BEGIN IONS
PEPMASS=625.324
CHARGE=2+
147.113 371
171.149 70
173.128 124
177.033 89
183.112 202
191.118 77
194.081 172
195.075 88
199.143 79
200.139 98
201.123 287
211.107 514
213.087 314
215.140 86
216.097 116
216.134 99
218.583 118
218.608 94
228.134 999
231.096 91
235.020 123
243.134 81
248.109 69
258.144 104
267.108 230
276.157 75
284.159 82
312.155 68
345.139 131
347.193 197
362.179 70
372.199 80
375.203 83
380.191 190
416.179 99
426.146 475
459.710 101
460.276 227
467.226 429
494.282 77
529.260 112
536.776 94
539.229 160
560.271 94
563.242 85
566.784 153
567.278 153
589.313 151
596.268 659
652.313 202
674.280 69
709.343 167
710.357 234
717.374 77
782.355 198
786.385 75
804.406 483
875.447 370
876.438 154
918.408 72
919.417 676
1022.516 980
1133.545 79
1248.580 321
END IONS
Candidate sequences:
  VQFASQEIAEK | 50%
  VQFASQELAEK | 50%
The sequence fits with Ile and with Leu.
Assigned peaks, assuming the first: 147.113 (y1), 200.139 (a2), 211.107 (b2-NH3), 215.140 (internal-EI-CO), 216.097 (internal-SQ), 228.134 (b2), 243.134 (internal-EI), 258.144 (y2-H2O), 276.157 (y2), 345.139 (internal-SQE), 347.193 (y3), 375.203 (b3), 416.179 (internal-ASQE), 460.276 (y4), 566.784 (y10-H2O^2), 567.278 (y10-NH3^2), 589.313 (y5), 717.374 (y6), 804.406 (y7), 875.447 (y8), 1022.516 (y9), 1133.545 (y10-NH3)

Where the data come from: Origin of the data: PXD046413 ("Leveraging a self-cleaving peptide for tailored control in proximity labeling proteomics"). The biological source of the sample is Homo sapiens. Sample conditions: material: cells; extract: streptavidin pull-down of biotinylated proteins. Protein digestion was performed with trypsin. Data acquired on Q Exactive HF. Charge deconvolution was applied to those fragments whose charge was readable.